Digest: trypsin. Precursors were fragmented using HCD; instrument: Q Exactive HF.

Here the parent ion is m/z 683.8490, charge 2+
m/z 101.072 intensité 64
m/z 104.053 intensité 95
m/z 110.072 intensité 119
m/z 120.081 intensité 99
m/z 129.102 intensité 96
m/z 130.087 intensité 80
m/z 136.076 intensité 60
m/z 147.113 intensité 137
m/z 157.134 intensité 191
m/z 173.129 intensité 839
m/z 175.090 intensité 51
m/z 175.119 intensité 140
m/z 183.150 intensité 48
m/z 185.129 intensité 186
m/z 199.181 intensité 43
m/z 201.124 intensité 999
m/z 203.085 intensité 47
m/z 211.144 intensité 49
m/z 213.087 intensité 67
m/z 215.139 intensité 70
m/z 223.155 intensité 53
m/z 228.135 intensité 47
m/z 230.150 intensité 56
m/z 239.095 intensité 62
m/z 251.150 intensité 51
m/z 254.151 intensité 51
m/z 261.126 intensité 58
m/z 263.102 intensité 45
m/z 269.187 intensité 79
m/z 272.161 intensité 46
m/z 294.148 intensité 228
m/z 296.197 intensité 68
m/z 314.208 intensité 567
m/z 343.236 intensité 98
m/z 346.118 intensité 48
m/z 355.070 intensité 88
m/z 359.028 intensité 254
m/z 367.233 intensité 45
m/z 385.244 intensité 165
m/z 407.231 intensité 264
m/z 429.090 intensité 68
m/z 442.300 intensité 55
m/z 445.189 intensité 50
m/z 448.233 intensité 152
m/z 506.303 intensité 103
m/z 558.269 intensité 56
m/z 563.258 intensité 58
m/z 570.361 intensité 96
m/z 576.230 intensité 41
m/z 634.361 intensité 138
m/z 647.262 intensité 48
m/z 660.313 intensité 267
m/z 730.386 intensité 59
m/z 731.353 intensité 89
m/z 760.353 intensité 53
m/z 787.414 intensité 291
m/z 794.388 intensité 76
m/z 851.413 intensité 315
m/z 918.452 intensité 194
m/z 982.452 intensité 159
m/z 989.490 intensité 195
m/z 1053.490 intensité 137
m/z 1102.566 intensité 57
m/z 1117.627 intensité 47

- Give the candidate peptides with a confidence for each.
  SLLAMGC[+57.0215]GAVLM[+15.9949]K
Confidence: confident, 99%

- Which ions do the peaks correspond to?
  * 104.05 = imm M
* 129.10 = y1-H2O+
* 130.09 = y1-NH3+
* 147.11 = y1+
* 157.13 = internal LA-CO
* 173.13 = a2+
* 175.09 = internal AM-CO
* 185.13 = internal LA
* 201.12 = b2+
* 203.09 = internal AM
* 228.14 = internal GAV
* 230.15 = y2-CH4SO+
* 261.13 = internal LM[+15.9949]
* 294.15 = y2+
* 296.20 = b3-H2O+
* 314.21 = b3+
* 343.24 = y3-CH4SO+
* 346.12 = internal GC[+57.0215]GA
* 367.23 = b4-H2O+
* 385.24 = b4+
* 407.23 = y3+
* 442.30 = y4-CH4SO+
* 506.30 = y4+
* 570.36 = y6-CH4SO+
* 634.36 = y6+
* 787.41 = y8-CH4SO+
* 794.39 = y7+
* 851.41 = y8+
* 918.45 = y9-CH4SO+
* 982.45 = y9+
* 989.49 = y10-CH4SO+
* 1053.49 = y10+

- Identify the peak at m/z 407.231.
  Peak at m/z 407.231, assigned y3+: the last 3 residues (LMK), charge 1+.

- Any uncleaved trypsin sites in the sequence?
  Zero missed sites.

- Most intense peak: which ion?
  mz=201.124; ion=b2+; description=the first 2 residues (SL), charge 1+

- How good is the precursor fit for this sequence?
  With a calculated m/z of 683.8482, the error comes to +1.2 ppm.